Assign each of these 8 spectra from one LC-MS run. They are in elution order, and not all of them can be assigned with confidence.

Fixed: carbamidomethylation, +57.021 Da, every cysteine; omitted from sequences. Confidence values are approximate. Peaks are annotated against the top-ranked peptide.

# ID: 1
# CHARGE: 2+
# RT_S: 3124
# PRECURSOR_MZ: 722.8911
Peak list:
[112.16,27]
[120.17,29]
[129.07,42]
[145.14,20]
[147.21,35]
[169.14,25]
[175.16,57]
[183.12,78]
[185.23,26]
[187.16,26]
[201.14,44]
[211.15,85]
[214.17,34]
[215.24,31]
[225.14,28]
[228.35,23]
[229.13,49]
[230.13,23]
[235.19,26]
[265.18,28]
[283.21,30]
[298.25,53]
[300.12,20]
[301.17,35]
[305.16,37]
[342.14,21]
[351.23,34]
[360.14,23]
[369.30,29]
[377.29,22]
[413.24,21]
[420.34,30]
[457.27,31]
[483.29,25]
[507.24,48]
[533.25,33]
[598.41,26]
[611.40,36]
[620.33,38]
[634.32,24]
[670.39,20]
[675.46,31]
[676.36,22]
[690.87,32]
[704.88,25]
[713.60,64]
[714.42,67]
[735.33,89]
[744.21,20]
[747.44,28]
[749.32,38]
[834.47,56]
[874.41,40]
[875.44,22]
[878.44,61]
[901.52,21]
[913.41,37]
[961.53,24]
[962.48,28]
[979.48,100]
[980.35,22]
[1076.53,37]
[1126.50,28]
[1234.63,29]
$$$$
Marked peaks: 175.16 (y1 +R); 377.29 (y3 +TT); 533.25 (y5 +GV); 634.32 (y6 +T); 735.33 (y7 +T); 834.47 (y8 +V); 962.48 (y9 +Q); 1076.53 (y10 +N); 1234.63 (y12 +SA); 211.15 (b2 +(+26)-IA); 298.25 (b3 +S); 369.30 (b4 +A); 483.29 (b5 +N); 611.40 (b6 +Q); 360.14 (y3-17); 351.23 (b4-18); 112.16 (a1); 183.12 (a2); 713.60 (parent-18^2)
ID: (+26)-IASANQVTTGVTTR
ID confidence: 90%
Calculated monoisotopic mass: 1443.7682 Da
Error: -0.4 ppm

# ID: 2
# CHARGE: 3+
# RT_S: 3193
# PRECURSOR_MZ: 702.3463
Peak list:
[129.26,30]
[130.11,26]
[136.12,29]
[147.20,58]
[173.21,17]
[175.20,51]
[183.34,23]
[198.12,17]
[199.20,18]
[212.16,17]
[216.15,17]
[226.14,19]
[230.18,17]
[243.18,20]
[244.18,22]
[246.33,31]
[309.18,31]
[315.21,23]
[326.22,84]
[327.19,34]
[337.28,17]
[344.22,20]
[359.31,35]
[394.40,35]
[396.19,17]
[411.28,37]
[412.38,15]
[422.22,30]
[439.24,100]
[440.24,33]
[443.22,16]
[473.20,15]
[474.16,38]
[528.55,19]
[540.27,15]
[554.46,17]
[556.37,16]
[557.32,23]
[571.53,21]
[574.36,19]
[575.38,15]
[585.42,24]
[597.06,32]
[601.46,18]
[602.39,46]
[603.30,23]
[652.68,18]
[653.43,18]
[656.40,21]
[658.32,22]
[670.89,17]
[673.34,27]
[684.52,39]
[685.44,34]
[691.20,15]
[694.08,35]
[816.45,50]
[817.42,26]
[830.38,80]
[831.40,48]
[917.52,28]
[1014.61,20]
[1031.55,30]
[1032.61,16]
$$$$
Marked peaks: 147.20 (y1 +K); 246.33 (y2 +V); 359.31 (y3 +L); 244.18 (y4^2 +Q); 601.46 (y5 +N); 816.45 (y7 +NT); 917.52 (y8 +T); 1031.55 (y9 +N); 212.16 (b2 +(+26)-QG); 326.22 (b3 +N); 439.24 (b4 +L); 602.39 (b5 +Y); 673.34 (b6 +A); 474.16 (b9^2 +GDT); 1014.61 (y9-17); 571.53 (y10-18^2); 309.18 (b3-17); 422.22 (b4-17); 574.36 (a5); 136.12 (immonium Y); 440.24 (b4 13C); 603.30 (b5 13C); 817.42 (y7 13C); 1032.61 (y9 13C)
ID: (+26)-QGNLYAGDTQNTNTNQLVK
ID confidence: 90%
Calculated monoisotopic mass: 2104.0185 Da
Error: -0.7 ppm

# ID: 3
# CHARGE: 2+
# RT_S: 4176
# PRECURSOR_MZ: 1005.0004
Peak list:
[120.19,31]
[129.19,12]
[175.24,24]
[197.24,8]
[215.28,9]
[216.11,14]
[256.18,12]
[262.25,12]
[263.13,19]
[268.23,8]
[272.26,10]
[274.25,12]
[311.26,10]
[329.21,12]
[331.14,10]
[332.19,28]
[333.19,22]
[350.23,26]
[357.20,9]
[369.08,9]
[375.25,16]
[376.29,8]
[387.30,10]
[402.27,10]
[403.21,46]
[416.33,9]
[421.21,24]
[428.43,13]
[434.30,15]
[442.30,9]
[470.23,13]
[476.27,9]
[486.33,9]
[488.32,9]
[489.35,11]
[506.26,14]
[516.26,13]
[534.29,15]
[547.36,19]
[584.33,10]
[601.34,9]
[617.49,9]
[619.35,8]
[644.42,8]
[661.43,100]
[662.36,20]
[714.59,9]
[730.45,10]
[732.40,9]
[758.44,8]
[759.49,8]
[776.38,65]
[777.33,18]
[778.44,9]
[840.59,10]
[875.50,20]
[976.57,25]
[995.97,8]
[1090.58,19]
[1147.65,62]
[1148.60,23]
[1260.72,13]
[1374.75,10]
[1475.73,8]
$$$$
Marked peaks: 175.24 (y1 +R); 333.19 (y3 +SA); 776.38 (y7); 875.50 (y8 +V); 976.57 (y9 +T); 1090.58 (y10 +N); 1147.65 (y11 +G); 1260.72 (y12 +L); 1374.75 (y13 +N); 1475.73 (y14 +T); 263.13 (b2 +FD); 350.23 (b3 +S); 421.21 (b4 +A); 534.29 (b5 +I); 758.44 (y7-18); 332.19 (b3-18); 403.21 (b4-18); 516.26 (b5-18); 732.40 (b7-17); 506.26 (a5); 995.97 (parent-18^2); 777.33 (y7 13C); 1148.60 (y11 13C)
ID: FDSAITNLGNTVTNLN(deam)SAR
ID confidence: 75%
Lower-ranked matches: FDSAITNLGNTVTN(deam)LNSAR [20%]

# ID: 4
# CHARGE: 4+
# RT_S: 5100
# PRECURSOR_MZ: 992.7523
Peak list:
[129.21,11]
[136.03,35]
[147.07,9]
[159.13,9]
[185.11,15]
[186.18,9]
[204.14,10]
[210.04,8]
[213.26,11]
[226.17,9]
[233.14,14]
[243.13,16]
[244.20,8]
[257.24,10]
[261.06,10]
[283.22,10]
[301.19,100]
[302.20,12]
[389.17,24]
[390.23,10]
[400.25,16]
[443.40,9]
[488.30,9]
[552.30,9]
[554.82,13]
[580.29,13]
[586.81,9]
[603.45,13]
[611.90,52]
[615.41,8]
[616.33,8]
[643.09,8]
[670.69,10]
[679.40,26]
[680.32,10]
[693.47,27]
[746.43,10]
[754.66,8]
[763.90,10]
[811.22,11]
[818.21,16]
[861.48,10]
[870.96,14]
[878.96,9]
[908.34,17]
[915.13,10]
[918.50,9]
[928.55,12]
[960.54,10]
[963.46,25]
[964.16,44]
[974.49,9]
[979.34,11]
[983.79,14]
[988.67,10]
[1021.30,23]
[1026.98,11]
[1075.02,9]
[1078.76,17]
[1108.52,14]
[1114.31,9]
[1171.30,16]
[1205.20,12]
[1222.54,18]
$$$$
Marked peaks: 147.07 (y1 +K); 204.14 (y2 +G); 301.19 (y3 +P); 400.25 (y4 +V); 754.66 (y15^2); 811.22 (y16^2 +I); 915.13 (y18^2 +AH); 1021.30 (y20^2 +DP); 1078.76 (y21^2 +D); 1114.31 (y22^2 +A); 1171.30 (y23^2 +N); 257.24 (b3 +AGQ); 580.29 (b5 +WH); 679.40 (b6 +V); 908.34 (b8 +ND); 1108.52 (b10 +AE); 554.82 (b10^2); 1222.54 (b11 +N); 611.90 (b11^2); 693.47 (b12^2 +Y); 870.96 (b15^2 +LQN); 283.22 (y3-18); 552.30 (a5); 136.03 (immonium Y); 159.13 (immonium W); 680.32 (b6 13C)
ID: AGQWHVNDAENYLQNADDPAHIALRPSAISLAQVPGK with an M+1 precursor
ID confidence: 98%
Formula: C174H268N52O55
Calculated monoisotopic mass: 3965.9773 Da

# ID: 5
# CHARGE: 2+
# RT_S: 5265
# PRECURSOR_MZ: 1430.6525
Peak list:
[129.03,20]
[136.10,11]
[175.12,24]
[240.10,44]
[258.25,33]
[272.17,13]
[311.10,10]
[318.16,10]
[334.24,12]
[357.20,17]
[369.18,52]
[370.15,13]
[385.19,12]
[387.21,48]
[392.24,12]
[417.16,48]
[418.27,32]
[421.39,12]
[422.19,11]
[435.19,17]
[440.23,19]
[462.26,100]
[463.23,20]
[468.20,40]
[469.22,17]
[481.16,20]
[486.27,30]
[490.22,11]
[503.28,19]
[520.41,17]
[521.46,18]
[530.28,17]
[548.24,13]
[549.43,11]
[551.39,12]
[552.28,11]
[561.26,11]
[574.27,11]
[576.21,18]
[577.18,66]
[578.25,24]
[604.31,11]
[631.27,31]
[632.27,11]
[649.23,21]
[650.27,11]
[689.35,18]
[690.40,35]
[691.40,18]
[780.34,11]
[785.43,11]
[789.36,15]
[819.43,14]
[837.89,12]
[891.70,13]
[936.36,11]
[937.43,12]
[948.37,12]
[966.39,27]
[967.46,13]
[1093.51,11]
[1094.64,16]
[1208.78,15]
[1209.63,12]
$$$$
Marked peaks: 175.12 (y1 +R); 462.26 (y4 +GTE); 577.18 (y5 +N(deam)); 690.40 (y6 +I); 789.36 (y7 +V); 936.36 (y8 +F); 1094.64 (y10 +GT); 891.70 (y16^2); 258.25 (b2 +EQ); 387.21 (b3 +E); 486.27 (b4 +V); 649.23 (b5 +Y); 780.34 (b6 +M); 966.39 (b8 +GE); 240.10 (b2-18); 369.18 (b3-18); 468.20 (b4-18); 631.27 (b5-18); 819.43 (b7-18); 948.37 (b8-18); 136.10 (immonium Y); 463.23 (y4 13C); 578.25 (y5 13C); 650.27 (b5 13C); 691.40 (y6 13C); 967.46 (b8 13C)
ID: EQEVYMGEIPLM(ox)TDNGTFVIN(deam)GTER
ID confidence: 95%
Formula: C122H190N30O45S2
Calculated monoisotopic mass: 2859.2943 Da
Error: -1.3 ppm

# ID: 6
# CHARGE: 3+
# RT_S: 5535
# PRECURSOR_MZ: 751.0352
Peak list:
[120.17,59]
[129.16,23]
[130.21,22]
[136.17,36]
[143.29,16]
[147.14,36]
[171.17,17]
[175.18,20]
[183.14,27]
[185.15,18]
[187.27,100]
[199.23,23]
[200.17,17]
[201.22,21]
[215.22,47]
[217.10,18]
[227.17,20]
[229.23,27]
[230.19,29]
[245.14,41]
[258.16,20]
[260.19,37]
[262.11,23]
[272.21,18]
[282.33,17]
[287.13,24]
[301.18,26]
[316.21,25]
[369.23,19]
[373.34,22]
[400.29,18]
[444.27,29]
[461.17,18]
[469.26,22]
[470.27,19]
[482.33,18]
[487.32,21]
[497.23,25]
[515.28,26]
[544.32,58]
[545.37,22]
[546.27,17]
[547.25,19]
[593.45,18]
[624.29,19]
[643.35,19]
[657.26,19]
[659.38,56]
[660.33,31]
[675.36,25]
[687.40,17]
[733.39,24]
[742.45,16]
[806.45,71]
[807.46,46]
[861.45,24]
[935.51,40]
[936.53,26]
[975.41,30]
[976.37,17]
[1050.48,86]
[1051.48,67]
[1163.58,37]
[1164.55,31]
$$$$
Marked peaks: 147.14 (y1 +K); 260.19 (y2 +L); 373.34 (y3 +L); 487.32 (y4 +N); 544.32 (y5 +G); 659.38 (y6 +D); 806.45 (y7 +F); 935.51 (y8 +E); 1050.48 (y9 +D); 1163.58 (y10 +L); 215.22 (b2 +TI); 316.21 (b3 +T); 444.27 (b4 +Q); 515.28 (b5 +A); 675.36 (b6 +C); 975.41 (b9 +QN(deam)G); 497.23 (b5-18); 657.26 (b6-18); 187.27 (y3^2 or a2); 120.17 (immonium F); 545.37 (y5 13C); 660.33 (y6 13C); 807.46 (y7 13C); 936.53 (y8 13C); 976.37 (b9 13C); 1051.48 (y9 13C); 1164.55 (y10 13C)
ID: TITQACQN(deam)GILDEFDGNLLK
ID confidence: 90%
Lower-ranked matches: TITQACQ(deam)NGILDEFDGNLLK [5%]
Formula: C96H155N25O35S
Calculated monoisotopic mass: 2250.0838 Da
Error: -0.0 ppm

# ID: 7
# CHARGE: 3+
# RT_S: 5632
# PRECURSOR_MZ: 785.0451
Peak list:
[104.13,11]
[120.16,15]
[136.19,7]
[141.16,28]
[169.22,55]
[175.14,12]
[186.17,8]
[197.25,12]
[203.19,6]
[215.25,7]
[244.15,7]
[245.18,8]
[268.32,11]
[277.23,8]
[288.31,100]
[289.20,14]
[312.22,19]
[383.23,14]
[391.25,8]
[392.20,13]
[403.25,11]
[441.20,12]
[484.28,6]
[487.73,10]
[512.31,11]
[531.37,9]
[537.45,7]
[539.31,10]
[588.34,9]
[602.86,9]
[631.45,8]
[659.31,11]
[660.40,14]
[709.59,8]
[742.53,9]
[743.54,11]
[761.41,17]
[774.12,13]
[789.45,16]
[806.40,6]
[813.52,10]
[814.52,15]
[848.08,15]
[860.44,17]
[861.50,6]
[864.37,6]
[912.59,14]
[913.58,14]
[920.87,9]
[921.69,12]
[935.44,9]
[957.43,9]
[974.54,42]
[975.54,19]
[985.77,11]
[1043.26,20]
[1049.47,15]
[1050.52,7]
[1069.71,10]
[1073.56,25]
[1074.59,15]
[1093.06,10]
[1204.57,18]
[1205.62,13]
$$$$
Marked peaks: 175.14 (y1 +R); 288.31 (y2 +I); 403.25 (y3 +D); 531.37 (y4 +K); 660.40 (y5 +E); 789.45 (y6 +E); 860.44 (y7 +A); 974.54 (y8 +N); 1073.56 (y9 +V); 537.45 (y9^2); 1204.57 (y10 +M); 602.86 (y10^2); 709.59 (y12^2 +NV); 774.12 (y13^2 +E); 920.87 (y15^2 +FF); 985.77 (y16^2 +E); 1043.26 (y17^2 +D); 761.41 (y19^3 +PV); 169.22 (b2 +AP); 268.32 (b3 +V); 383.23 (b4 +D); 512.31 (b5 +E); 659.31 (b6 +F); 806.40 (b7 +F); 935.44 (b8 +E); 1049.47 (b9 +N); 141.16 (a2); 484.28 (a5); 104.13 (immonium M); 120.16 (immonium F); 861.50 (y7 13C); 1050.52 (b9 13C); 1074.59 (y9 13C); 1205.62 (y10 13C)
ID: APVDEFFENVMVNAEEKDIR with an M+1 precursor
ID confidence: 98%
Formula: C103H158N26O35S
Calculated monoisotopic mass: 2351.1104 Da

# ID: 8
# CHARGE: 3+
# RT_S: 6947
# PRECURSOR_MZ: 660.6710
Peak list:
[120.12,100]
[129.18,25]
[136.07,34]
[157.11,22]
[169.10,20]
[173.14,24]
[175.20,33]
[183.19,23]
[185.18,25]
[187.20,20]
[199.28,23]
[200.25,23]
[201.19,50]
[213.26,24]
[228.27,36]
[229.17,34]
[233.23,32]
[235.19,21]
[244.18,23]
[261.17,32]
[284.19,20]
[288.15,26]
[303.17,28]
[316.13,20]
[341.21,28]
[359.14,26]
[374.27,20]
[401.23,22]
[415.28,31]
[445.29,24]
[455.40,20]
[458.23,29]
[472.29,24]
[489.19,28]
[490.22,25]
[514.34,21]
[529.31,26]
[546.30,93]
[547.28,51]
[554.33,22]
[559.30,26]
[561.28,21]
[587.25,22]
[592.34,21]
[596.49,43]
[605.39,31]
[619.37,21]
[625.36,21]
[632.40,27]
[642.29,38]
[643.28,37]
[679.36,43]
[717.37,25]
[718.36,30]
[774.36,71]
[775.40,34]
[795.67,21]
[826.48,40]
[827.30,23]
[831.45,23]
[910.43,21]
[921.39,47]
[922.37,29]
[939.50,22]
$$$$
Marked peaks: 175.20 (y1 +R); 303.17 (y2 +Q); 489.19 (y4 +GE); 546.30 (y5 +G); 774.36 (y7 +DL); 921.39 (y8 +F); 201.19 (b2 +VT); 316.13 (b3 +D); 458.23 (b5 +AA); 605.39 (b6 +F); 718.36 (b7 +I); 831.45 (b8 +I); 157.11 (y1-18); 587.25 (b6-18); 173.14 (a2); 288.15 (a3); 120.12 (immonium F); 775.40 (y7 13C); 922.37 (y8 13C)
ID: VTDAAFIIN(deam)LFDLGGEQR
ID confidence: 90%
Formula: C89H138N22O29
Calculated monoisotopic mass: 1979.0000 Da
Error: -4.5 ppm

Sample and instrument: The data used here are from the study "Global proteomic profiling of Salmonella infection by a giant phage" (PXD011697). Sample source (organism): Salmonella phage SPN3US. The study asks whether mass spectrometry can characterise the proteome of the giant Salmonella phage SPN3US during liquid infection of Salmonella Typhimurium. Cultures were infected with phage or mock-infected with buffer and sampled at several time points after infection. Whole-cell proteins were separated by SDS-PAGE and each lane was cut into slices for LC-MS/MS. The protease here was trypsin. Acquired on Orbitrap Fusion Lumos. Low-resolution MS/MS; allow 0.5 m/z on fragment masses.